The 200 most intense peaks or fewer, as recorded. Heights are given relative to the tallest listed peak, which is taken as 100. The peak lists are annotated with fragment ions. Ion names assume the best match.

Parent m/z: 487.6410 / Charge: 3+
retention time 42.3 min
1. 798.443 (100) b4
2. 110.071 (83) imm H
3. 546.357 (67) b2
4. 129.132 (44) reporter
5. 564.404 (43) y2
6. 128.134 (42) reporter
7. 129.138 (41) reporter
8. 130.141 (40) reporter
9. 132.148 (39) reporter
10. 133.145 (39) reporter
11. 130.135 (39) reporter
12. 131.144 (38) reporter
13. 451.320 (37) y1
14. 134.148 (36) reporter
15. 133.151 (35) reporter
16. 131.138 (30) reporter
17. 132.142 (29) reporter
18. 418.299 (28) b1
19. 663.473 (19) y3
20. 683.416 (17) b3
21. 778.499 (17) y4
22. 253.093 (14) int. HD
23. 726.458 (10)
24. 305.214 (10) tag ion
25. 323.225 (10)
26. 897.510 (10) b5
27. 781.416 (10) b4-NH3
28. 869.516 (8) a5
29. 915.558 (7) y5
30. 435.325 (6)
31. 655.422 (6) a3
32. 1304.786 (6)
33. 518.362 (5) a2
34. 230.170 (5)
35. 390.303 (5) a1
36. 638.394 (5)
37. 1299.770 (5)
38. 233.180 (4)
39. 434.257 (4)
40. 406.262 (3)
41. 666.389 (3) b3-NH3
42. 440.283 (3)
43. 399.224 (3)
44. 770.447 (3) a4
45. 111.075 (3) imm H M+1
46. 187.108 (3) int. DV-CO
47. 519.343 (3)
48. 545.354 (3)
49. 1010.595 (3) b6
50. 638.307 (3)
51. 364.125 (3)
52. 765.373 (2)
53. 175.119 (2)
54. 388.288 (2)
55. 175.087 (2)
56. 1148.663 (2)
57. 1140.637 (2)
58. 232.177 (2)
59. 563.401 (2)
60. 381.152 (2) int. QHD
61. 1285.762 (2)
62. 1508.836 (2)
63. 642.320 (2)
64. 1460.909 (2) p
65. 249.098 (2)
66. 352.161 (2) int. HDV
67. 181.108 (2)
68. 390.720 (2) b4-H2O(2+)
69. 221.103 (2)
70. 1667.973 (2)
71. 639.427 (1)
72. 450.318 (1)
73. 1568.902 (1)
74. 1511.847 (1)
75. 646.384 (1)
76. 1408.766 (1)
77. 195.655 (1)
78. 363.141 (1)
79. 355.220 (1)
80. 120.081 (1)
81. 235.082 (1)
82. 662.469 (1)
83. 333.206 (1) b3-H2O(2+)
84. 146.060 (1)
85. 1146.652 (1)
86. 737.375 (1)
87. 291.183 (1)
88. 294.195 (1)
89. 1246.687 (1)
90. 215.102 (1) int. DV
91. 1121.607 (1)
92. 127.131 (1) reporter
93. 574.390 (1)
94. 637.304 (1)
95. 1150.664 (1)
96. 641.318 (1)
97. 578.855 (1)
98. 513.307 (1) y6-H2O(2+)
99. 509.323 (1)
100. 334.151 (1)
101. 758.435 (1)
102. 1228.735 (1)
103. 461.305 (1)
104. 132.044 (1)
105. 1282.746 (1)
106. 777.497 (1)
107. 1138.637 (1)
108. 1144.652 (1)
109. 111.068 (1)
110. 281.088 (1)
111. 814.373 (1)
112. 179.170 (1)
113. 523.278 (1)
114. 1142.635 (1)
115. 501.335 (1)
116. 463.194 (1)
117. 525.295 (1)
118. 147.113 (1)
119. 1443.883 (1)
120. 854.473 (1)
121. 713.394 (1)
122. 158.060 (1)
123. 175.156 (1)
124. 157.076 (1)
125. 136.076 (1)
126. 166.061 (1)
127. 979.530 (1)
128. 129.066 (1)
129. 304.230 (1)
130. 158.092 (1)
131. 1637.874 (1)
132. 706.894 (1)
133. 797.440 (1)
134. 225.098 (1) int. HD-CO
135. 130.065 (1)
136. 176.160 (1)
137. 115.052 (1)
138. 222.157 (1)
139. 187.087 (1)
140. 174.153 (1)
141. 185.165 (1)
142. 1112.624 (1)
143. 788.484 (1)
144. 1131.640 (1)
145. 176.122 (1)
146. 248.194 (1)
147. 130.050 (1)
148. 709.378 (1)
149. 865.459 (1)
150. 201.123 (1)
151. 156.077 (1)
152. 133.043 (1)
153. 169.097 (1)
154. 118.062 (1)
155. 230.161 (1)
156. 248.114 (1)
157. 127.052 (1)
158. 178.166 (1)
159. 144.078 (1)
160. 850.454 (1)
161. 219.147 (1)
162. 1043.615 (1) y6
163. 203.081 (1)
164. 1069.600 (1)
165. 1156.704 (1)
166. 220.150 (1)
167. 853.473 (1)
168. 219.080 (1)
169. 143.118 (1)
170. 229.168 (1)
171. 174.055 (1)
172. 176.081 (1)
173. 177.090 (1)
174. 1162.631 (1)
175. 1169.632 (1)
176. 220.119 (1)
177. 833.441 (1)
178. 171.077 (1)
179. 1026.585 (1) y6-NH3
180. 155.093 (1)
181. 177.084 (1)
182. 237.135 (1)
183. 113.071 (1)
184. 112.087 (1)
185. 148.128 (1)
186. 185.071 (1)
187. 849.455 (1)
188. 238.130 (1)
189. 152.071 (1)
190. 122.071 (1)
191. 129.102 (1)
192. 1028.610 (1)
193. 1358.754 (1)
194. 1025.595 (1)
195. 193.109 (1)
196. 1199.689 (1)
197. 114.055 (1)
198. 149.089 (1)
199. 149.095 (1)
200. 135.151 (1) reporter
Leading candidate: (tmtpro)-LQHDVLK(tmtpro)
Estimated probability: 99%
Molecular formula: C54[13C]14H115N13[15N]4O17; Calculated monoisotopic mass: 1459.9008 Da; Measured neutral mass: 1459.901 Da; Residues whose order the peaks leave open: none

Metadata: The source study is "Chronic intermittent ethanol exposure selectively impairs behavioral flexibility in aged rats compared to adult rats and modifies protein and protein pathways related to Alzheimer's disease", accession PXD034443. Sample source (organism): Rattus norvegicus. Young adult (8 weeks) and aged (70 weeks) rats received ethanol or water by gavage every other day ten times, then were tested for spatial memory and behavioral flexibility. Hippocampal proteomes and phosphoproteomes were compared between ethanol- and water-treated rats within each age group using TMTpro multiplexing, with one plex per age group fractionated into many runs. Recorded for this sample: material: hippocampus; time: aged (70 weeks old at start); tmt mix: ethanol gavage and water gavage rats; fraction: 7. Proteolytic enzyme: trypsin. What were the spectra measured on? Q Exactive HF.